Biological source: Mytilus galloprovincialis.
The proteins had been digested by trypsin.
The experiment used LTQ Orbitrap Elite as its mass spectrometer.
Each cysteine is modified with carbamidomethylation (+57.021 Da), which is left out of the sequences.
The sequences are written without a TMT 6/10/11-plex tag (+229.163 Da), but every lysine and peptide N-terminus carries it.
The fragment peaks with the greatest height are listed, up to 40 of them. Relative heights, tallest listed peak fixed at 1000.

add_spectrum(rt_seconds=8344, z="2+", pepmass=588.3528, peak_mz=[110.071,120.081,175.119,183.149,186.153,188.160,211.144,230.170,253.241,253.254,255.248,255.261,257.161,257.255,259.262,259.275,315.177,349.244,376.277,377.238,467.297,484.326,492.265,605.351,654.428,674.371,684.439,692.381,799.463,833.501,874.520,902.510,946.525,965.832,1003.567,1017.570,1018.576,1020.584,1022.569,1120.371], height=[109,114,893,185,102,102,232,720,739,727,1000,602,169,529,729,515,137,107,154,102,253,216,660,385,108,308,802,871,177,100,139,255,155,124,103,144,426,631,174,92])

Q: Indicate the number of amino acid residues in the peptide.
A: 8 amino acid residues.

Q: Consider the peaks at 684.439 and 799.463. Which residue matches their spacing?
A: A difference of 115.024 is observed; it matches aspartate (D), residue mass 115.027.

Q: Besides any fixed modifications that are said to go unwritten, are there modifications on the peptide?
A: No reportable modification.

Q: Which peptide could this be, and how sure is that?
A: FDLSPLVR
Certainty: firm, 99%

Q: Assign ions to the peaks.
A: 175.119 y1+; 692.381 b4+; 684.439 y6+; 230.170 cleaved tag; 492.265 b2+; 605.351 b3+; 674.371 b4-H2O+; 902.510 b6+; 467.297 y4-NH3+; 484.326 y4+; 799.463 y7+; 257.161 y2-NH3+; 874.520 a6+; 120.081 imm. F; 349.244 a1+; 377.238 b1+

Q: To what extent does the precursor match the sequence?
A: Theoretical m/z = 588.3529, thus error = -0.2 ppm.

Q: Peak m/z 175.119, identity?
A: m/z 175.119 is y1+: the last residue (R), charge 1+.